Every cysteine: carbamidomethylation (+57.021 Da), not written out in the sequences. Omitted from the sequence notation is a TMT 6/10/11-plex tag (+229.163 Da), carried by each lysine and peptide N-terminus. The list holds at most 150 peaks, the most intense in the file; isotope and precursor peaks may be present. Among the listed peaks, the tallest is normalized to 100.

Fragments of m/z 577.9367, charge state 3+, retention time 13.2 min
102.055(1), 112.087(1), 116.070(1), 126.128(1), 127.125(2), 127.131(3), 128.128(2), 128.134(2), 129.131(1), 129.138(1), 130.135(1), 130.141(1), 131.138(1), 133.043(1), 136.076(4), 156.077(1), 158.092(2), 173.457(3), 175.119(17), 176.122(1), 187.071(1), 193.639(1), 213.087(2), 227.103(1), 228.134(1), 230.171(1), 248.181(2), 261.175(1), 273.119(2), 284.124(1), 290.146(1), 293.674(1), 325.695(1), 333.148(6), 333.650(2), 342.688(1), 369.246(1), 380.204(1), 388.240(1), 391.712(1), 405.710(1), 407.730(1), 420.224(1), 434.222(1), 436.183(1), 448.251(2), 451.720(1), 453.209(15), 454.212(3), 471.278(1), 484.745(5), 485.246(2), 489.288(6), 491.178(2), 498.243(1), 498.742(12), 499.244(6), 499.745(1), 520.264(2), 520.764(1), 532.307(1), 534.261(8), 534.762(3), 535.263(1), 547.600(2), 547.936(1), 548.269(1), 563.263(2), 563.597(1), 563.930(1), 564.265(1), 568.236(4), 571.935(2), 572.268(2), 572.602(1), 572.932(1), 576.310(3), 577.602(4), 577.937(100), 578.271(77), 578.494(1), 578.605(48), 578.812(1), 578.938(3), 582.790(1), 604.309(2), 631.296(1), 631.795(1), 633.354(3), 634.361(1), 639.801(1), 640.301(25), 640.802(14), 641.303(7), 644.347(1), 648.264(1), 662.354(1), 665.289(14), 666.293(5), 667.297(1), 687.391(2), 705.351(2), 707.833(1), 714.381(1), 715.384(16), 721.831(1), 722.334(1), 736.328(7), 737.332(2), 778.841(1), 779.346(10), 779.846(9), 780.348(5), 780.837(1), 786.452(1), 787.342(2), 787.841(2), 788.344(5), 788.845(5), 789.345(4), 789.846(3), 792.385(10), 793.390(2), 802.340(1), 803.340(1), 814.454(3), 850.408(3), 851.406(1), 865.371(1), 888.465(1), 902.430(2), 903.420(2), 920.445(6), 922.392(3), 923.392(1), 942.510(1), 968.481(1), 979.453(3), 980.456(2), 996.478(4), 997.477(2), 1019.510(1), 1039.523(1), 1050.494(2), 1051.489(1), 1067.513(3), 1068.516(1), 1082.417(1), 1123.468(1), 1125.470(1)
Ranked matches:
1) RYTCGEAPDYDR 0.99
PTMs: only the fixed ones | Mass error: -0.1 ppm | Intensity explained: 78% | Protein match: Glutathione S-transferase Mu 3 (GSTM3, P21266) | Protein positions: 36-47 | Neutral mass: 1730.788 Da
Identified fragments: 102.055 (imm. E); 112.087 (imm. R-NH3); 126.128 (tag reporter); 127.125 (tag reporter); 127.131 (tag reporter); 128.128 (tag reporter); 128.134 (tag reporter); 129.131 (tag reporter); 129.138 (tag reporter); 130.135 (tag reporter); 130.141 (tag reporter); 131.138 (tag reporter); 133.043 (imm. C(cam)); 136.076 (imm. Y); 158.092 (y1-NH3+); 175.119 (y1+); 176.122 (y1+ iso1); 187.071 (internal GE); 193.639 (b1++); 213.087 (internal PD); 230.171 (intact tag); 273.119 (y2-NH3+); 284.124 (internal APD); 290.146 (y2+); 325.695 (b3++); 333.148 (y5++); 333.650 (y5++ iso1); 405.710 (b4++); 434.222 (b5++); 436.183 (y3-NH3+); 453.209 (y3+); 454.212 (y3+ iso1); 491.178 (internal PDYD); 498.742 (b6++); 499.244 (b6++ iso1); 499.745 (b6++ iso2); 532.307 (b2-NH3+); 534.261 (b7++); 534.762 (b7++ iso1); 535.263 (b7++ iso2); 568.236 (y4+); 571.935 (precursor-H2O+++); 572.268 (precursor-H2O+++ iso1); 572.602 (precursor-H2O+++ iso2); 572.932 (precursor-H2O+++ iso3); 577.937 (precursor+++); 578.271 (precursor+++ iso1); 578.605 (precursor+++ iso2); 578.938 (precursor+++ iso3); 582.790 (b8++); 631.296 (b9-H2O++); 631.795 (b9-H2O++ iso1); 633.354 (b3-NH3+); 634.361 (b3-NH3+ iso1); 640.301 (b9++); 640.802 (b9++ iso1); 641.303 (b9++ iso2); 648.264 (y5-NH3+); 665.289 (y5+); 666.293 (y5+ iso1); 667.297 (y5+ iso2); 721.831 (b10++); 722.334 (b10++ iso1); 736.328 (y6+); 737.332 (y6+ iso1); 779.346 (b11++); 779.846 (b11++ iso1); 780.348 (b11++ iso2); 850.408 (b5-NH3+); 851.406 (b5-NH3+ iso1); 865.371 (y7+); 922.392 (y8+); 923.392 (y8+ iso1); 968.481 (a6+); 979.453 (b6-NH3+); 980.456 (b6-NH3+ iso1); 996.478 (b6+); 997.477 (b6+ iso1); 1039.523 (a7+); 1050.494 (b7-NH3+); 1051.489 (b7-NH3+ iso1); 1067.513 (b7+); 1068.516 (b7+ iso1); 1082.417 (y9+)
Probably mixed in: ASTPEVQSEQSSVR (3+, m/z 578.63): 388.240 (b2+); 448.251 (y4+); 489.288 (b3+); 576.310 (y5+); 705.351 (y6+); 715.384 (b5+); 792.385 (y7+); 814.454 (b6+); 920.445 (y8+); 942.510 (b7+); 1019.510 (y9+)

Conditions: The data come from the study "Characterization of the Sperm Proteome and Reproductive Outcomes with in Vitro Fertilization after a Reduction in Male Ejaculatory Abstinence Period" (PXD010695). The sample comes from Homo sapiens. The proteins underwent trypsin digestion. Instrument: Orbitrap Fusion; fragmentation: HCD.